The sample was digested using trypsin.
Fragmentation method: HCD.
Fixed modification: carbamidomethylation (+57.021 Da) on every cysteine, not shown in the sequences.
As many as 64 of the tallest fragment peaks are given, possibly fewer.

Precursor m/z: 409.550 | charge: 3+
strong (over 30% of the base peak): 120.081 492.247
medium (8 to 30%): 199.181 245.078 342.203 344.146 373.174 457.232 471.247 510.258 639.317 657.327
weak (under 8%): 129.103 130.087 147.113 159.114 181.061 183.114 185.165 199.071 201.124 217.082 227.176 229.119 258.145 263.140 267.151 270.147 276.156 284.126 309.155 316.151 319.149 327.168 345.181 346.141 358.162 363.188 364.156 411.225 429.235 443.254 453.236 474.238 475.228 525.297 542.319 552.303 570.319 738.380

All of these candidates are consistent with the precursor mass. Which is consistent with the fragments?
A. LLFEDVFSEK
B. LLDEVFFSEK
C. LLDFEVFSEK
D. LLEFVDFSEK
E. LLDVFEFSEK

Choice B, LLDEVFFSEK.

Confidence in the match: 99%
Fragment annotation:
m/z 147.113: y1
m/z 276.156: y2
m/z 363.188: y3
m/z 510.258: y4
m/z 657.327: y5
m/z 227.176: b2
m/z 342.203: b3
m/z 471.247: b4
m/z 570.319: b5
m/z 129.103: y1-H2O
m/z 130.087: y1-NH3
m/z 258.145: y2-H2O
m/z 345.181: y3-H2O
m/z 492.247: y4-H2O
m/z 639.317: y5-H2O
m/z 738.380: y6-H2O
m/z 453.236: b4-H2O
m/z 552.303: b5-H2O
m/z 199.181: a2
m/z 443.254: a4
m/z 542.319: a5
m/z 199.071: int(SE-H2O)
m/z 201.124: int(LD-CO)
m/z 217.082: int(SE)
m/z 229.119: int(LD)
m/z 245.078: int(DE)
m/z 344.146: int(DEV)
m/z 358.162: int(LDE)
m/z 457.232: int(LDEV)
m/z 120.081: imm. F